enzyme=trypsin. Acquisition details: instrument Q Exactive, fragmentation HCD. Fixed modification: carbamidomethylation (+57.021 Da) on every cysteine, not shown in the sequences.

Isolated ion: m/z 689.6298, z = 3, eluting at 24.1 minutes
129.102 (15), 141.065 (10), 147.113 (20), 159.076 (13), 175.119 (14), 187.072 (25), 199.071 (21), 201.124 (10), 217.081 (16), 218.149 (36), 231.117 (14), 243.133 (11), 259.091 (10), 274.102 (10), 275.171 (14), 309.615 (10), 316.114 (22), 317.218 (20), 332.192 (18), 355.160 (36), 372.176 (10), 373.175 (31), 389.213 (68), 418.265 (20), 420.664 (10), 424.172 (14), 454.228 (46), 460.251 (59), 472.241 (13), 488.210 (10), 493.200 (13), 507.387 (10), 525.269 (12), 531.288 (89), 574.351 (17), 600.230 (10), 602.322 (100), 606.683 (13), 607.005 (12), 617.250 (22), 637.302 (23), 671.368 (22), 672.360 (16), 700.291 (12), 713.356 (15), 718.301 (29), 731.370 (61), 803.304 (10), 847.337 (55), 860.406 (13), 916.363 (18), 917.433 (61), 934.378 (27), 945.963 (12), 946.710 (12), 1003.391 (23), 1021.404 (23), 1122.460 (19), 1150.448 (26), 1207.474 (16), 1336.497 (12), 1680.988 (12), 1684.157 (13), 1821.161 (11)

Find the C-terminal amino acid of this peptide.
It is lysine (K).

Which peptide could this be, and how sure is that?
SDREETESSEGEEAAAGGGAK
Probability: 0.99
Other candidates: -

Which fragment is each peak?
y1-H2O+ (129.102), y1+ (147.113), int EG-CO (159.076), int EG (187.072), int ES-H2O (199.071), y2-NH3+ (201.124), int ES (217.081), y2+ (218.149), int EE (259.091), int SEG (274.102), y3+ (275.171), int EGE (316.114), y4+ (332.192), y5+ (389.213), b7++ (424.172), y6+ (460.251), b4+ (488.210), y7+ (531.288), b5-NH3+ (600.230), y8+ (602.322), b5+ (617.250), b6-H2O+ (700.291), y9-H2O+ (713.356), b6+ (718.301), y9+ (731.370), b7+ (847.337), y10+ (860.406), b8-H2O+ (916.363), y11+ (917.433), b8+ (934.378), b9-H2O+ (1003.391), b9+ (1021.404), a10+ (1122.460), b10+ (1150.448), b11+ (1207.474), b12+ (1336.497)

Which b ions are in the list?
b4, b5, b6, b7, b8, b9, b10, b11 and b12.

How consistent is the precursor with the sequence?
The m/z should be 689.6297 in theory, so the error is +0.2 ppm.

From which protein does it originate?
Ceramide synthase 2 (CERS2, Q96G23), residues 341 to 361.